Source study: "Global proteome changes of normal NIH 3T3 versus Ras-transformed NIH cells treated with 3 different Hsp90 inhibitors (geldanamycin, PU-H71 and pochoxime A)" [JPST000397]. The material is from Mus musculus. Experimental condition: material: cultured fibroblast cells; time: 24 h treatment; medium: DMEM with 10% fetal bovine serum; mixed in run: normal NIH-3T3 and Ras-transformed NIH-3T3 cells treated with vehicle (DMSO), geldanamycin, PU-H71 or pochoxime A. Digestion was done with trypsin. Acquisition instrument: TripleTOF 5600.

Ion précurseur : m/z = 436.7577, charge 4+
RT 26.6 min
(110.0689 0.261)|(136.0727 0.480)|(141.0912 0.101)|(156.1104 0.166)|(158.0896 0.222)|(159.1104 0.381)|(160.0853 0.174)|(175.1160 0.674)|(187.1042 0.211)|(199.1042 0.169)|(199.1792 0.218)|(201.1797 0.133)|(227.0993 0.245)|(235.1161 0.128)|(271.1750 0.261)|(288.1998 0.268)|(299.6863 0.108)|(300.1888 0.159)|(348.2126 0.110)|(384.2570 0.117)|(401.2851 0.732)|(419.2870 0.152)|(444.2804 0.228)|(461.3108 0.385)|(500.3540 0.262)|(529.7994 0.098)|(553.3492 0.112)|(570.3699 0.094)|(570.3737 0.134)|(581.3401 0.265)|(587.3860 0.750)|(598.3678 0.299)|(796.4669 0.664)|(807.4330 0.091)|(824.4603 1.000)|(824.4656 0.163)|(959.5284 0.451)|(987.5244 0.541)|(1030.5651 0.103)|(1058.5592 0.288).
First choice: (+304.21)-RHPEYAVSVLLR (prob. 0.99)
Molecular formula: C72[13C]7H130N23[15N]O20
Calculated monoisotopic mass: 1743.0098 Da
Mass error: -4.7 ppm
Cleavages seen: 11 of 11
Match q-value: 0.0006
Source protein: Albumin (ALB, P02769)
Precursor neutral mass: 1743.002 Da
Order taken from the database: none
Fragment matches:
- Imm-H, 110.0689
- Imm-Y, 136.0727
- y1-NH3, 158.0896
- int. VS-CO, 159.1104
- y1, 175.1160
- int. VS, 187.1042
- int. PE-CO, 199.1042
- int. PE, 227.0993
- int. HP, 235.1161
- y2-NH3, 271.1750
- y2, 288.1998
- b2²⁺, 299.6863
- int. SVL, 300.1888
- b3²⁺, 348.2126
- y3-NH3, 384.2570
- y3, 401.2851
- b1, 461.3108
- y4, 500.3540
- a2, 570.3737
- b2-NH3, 581.3401
- y5, 587.3860
- b2, 598.3678
- a4, 796.4669
- b4-NH3, 807.4330
- b4, 824.4656
- a5, 959.5284
- b5, 987.5244
- a6, 1030.5651
- b6, 1058.5592